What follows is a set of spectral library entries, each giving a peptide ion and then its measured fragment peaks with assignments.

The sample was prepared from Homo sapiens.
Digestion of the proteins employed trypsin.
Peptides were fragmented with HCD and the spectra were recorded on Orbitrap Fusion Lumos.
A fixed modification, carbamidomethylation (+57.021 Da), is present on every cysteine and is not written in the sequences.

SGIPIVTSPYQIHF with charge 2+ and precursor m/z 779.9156
110.0713  5.6 = Imm-H
120.0808  6.5 = Imm-F
121.2827  3.0
136.0757  6.7 = Imm-Y
183.1491  93.8 = int IP-CO
201.1232  4.1 = int VT
211.1440  93.7 = int IP
232.1404  3.0
251.1504  4.0 = int IH
258.1446  8.9 = b3
267.1490  4.2
284.1239  4.5
303.1449  39.7 = y2
310.2123  43.2 = int PIV
327.2024  5.7 = a4
337.1866  3.7 = b4-H2O
355.1974  16.2 = b4
381.2135  3.2
389.1816  11.4 = int PYQ
393.2495  9.1
411.2601  15.0 = int PIVT
416.2290  12.1 = y3
426.2704  3.2
436.2554  2.8
440.2861  5.3 = a5
454.2660  10.8
468.2816  9.3 = b5
476.2141  4.4 = int SPYQ
480.2817  10.4
498.2924  9.3 = int PIVTS
502.2664  8.3 = int PYQI
539.3552  6.2 = a6
544.2877  5.7 = y4
555.3139  4.3
567.3505  7.1 = b6
568.8084  6.7
577.2616  3.8
589.2983  7.0
633.3374  3.0
639.3253  8.9 = int PYQIH
642.3434  7.9 = y11-H2O^2
651.3485  52.1 = y11^2
672.3372  4.0
690.3459  8.0
707.3526  4.2 = y5
726.3580  4.0
771.4074  3.8 = p-NH3^2
789.4146  6.4
799.4101  3.2
804.4043  73.0 = y6
827.4049  9.9
873.4242  4.6 = y7-H2O
886.4717  5.4
891.4359  48.4 = y7
926.4729  9.4
974.4748  6.4 = y8-H2O
992.4838  95.0 = y8
999.5521  10.7
1073.5431  6.2 = y9-H2O
1091.5520  100.0 = y9
1136.6101  3.9
1163.5950  4.4
1204.6375  16.1 = y10
1301.6888  34.8 = y11
Confidence in the match: 0.99